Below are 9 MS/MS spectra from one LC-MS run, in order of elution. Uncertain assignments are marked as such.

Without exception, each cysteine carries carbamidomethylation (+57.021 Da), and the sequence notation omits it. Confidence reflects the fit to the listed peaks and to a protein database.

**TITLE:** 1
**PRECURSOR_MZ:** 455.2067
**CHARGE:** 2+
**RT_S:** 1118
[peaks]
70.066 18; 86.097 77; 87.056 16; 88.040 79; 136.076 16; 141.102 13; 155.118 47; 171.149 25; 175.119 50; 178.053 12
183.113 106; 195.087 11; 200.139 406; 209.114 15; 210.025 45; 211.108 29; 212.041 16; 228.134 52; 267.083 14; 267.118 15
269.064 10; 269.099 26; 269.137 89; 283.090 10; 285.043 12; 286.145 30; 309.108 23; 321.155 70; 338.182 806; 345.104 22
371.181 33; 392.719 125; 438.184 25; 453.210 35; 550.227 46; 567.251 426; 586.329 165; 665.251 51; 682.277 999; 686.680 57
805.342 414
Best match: QVDNYDR (uncertain, 40%) or QVDNDYR (outside chance, 20%)
Explained peaks, taking the likeliest candidate: 175.119 y1 +R; 453.210 y3 +YD; 567.251 y4 +N; 682.277 y5 +D; 228.134 b2 +QV; 550.227 y4-NH3; 665.251 y5-NH3; 211.108 b2-NH3; 200.139 a2; 87.056 immonium N; 88.040 immonium D; 136.076 immonium Y

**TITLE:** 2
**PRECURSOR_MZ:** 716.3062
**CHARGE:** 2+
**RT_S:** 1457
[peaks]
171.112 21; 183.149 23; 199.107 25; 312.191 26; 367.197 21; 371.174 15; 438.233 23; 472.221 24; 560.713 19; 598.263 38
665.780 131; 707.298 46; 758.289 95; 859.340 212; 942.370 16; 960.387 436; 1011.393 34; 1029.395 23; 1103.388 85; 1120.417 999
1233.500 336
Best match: TPICTTCCAGYK (secure, 99%)
Explained peaks: 367.197 y3 +GYK; 438.233 y4 +A; 598.263 y5 +C; 758.289 y6 +C; 859.340 y7 +T; 960.387 y8 +T; 1120.417 y9 +C; 560.713 y9²⁺; 1233.500 y10 +I; 665.780 y11²⁺ +P; 199.107 b2 +TP; 312.191 b3 +I; 472.221 b4 +C; 942.370 y8-H2O; 1103.388 y9-NH3; 171.112 a2; 707.298 precursor-H2O²⁺; 371.174 int(PIC)

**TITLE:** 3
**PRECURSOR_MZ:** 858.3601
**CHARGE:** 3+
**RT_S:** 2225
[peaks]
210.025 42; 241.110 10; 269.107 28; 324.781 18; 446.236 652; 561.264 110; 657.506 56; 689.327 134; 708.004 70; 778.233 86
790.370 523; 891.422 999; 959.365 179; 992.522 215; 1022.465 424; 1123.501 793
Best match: MHSLGGTCDFDGTATMTTQDPSSR (probable, 90%)
Explained peaks: 446.236 y4; 561.264 y5 +D; 689.327 y6 +Q; 790.370 y7 +T; 891.422 y8 +T; 1022.465 y9 +M; 1123.501 y10 +T; 269.107 b2 +MH; 959.365 b9; 241.110 a2

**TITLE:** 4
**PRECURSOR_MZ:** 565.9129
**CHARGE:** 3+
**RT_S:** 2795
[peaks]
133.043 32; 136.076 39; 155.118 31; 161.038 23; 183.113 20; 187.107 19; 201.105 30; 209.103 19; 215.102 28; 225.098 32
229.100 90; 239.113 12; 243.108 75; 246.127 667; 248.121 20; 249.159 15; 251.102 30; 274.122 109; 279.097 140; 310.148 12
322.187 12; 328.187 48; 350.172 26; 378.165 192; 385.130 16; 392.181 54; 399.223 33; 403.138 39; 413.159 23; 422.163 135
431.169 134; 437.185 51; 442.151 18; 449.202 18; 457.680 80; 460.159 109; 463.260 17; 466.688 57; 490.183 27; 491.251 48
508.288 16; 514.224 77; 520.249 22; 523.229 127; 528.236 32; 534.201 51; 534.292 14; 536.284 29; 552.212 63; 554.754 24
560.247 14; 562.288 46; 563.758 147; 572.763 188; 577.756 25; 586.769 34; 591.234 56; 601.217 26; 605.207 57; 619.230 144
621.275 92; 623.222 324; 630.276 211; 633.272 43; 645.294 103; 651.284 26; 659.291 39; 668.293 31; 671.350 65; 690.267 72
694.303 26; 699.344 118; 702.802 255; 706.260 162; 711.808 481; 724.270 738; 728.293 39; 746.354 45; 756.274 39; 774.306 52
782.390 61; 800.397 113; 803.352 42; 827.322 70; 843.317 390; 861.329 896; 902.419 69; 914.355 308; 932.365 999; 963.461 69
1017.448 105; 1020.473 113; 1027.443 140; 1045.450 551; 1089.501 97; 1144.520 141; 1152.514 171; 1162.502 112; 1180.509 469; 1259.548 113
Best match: CLYDVLAHTYGCHS (secure, 99%)
Explained peaks: 243.108 y2 +HS; 403.138 y3 +C; 460.159 y4 +G; 623.222 y5 +Y; 724.270 y6 +T; 861.329 y7 +H; 431.169 y7²⁺; 932.365 y8 +A; 466.688 y8²⁺; 1045.450 y9 +L; 523.229 y9²⁺; 1144.520 y10 +V; 572.763 y10²⁺; 1259.548 y11 +D; 630.276 y11²⁺; 711.808 y12²⁺ +Y; 274.122 b2 +CL; 437.185 b3 +Y; 552.212 b4 +D; 651.284 b5 +V; 225.098 y2-H2O; 385.130 y3-H2O; 442.151 y4-H2O; 605.207 y5-H2O; 706.260 y6-H2O; 843.317 y7-H2O; 422.163 y7-H2O²⁺; 914.355 y8-H2O; 457.680 y8-H2O²⁺; 1027.443 y9-H2O; 514.224 y9-H2O²⁺; 563.758 y10-H2O²⁺; 621.275 y11-H2O²⁺; 702.802 y12-H2O²⁺; 534.201 b4-H2O; 633.272 b5-H2O; 746.354 b6-H2O; 133.043 a1; 246.127 a2; 187.107 int(DV-CO); 209.103 int(AH); 215.102 int(DV); 239.113 int(HT); 251.102 int(YD-CO); 279.097 int(YD); 310.148 int(AHT); 322.187 int(LAH); 328.187 int(DVL); 378.165 int(YDV); 392.181 int(LYD); 399.223 int(DVLA); 491.251 int(LYDV); 136.076 immonium Y

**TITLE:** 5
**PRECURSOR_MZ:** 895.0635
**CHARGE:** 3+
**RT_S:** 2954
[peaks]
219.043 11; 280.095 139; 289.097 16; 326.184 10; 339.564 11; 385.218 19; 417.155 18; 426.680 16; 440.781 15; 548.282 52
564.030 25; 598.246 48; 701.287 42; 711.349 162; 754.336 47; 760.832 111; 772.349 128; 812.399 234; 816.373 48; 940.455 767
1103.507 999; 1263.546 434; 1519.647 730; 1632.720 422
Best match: RVEYYTQYCQQLGVDTGDNLTC (probable, 90%)
Explained peaks: 280.095 y2 +TC; 385.218 b3 +RVE; 548.282 b4 +Y; 711.349 b5 +Y; 812.399 b6 +T; 940.455 b7 +Q; 1103.507 b8 +Y; 1263.546 b9 +C; 1519.647 b11 +QQ; 1632.720 b12 +L; 289.097 int(CQ); 417.155 int(CQQ)

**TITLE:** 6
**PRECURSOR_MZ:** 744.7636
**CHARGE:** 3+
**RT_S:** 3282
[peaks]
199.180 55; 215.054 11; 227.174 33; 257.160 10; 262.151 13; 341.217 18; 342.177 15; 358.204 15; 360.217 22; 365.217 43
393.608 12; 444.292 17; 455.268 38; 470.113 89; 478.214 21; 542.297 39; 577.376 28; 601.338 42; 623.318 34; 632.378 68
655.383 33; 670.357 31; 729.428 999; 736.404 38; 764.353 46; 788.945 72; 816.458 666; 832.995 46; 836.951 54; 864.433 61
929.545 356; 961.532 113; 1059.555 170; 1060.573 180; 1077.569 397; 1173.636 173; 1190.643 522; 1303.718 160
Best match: ILNINPHTSSLIISPPFIQK (probable, 90%)
Explained peaks: 632.378 y5; 729.428 y6 +P; 365.217 y6²⁺; 816.458 y7 +S; 929.545 y8 +I; 227.174 b2 +IL; 341.217 b3 +N; 1077.569 b10; 1190.643 b11 +L; 1303.718 b12 +I; 257.160 y2-H2O; 1059.555 b10-H2O; 1173.636 b11-NH3; 199.180 a2; 342.177 int(NIN)

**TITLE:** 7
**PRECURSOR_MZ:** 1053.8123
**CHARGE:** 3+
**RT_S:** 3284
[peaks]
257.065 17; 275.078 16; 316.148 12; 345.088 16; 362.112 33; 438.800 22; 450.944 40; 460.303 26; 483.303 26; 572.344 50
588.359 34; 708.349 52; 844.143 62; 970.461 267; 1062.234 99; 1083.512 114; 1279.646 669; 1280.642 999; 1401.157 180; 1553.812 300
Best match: SNCPSTGGDDTLSSLDATTPVLFDNHFYK (uncertain, 60%)
Explained peaks: 708.349 y5; 970.461 y7 +FD; 1083.512 y8 +L; 1279.646 y10 +PV; 362.112 b3 +SNC; 345.088 b3-NH3; 316.148 int(SLD); 1280.642 y10+i

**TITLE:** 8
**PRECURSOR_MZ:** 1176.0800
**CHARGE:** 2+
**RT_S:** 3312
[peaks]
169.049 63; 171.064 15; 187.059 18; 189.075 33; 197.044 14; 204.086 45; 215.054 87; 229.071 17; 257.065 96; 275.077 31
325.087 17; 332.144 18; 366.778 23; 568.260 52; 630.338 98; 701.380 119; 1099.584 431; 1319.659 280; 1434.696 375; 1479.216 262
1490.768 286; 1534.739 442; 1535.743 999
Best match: LEGEFQITNGYGPIMAPQVMR (probable, 90%)
Explained peaks: 630.338 y5; 701.380 y6 +A; 1099.584 y10; 1319.659 y12 +GY; 1534.739 y14 +TN

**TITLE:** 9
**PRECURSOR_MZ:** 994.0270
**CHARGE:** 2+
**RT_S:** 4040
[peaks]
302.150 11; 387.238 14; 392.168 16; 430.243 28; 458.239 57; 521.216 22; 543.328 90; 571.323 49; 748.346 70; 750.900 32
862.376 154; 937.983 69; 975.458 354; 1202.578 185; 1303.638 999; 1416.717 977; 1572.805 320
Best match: LPGFGVITNIINGGLECGR (secure, 99%)
Explained peaks: 392.168 y3 +CGR; 521.216 y4 +E; 748.346 y7 +GGL; 862.376 y8 +N; 975.458 y9 +I; 1202.578 y11 +NI; 1303.638 y12 +T; 1416.717 y13 +I; 1572.805 y15 +GV; 571.323 b6; 543.328 a6; 302.150 int(PGF); 458.239 int(PGFGV)

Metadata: The enzyme used for digestion was trypsin. Instrument for these spectra: Q Exactive.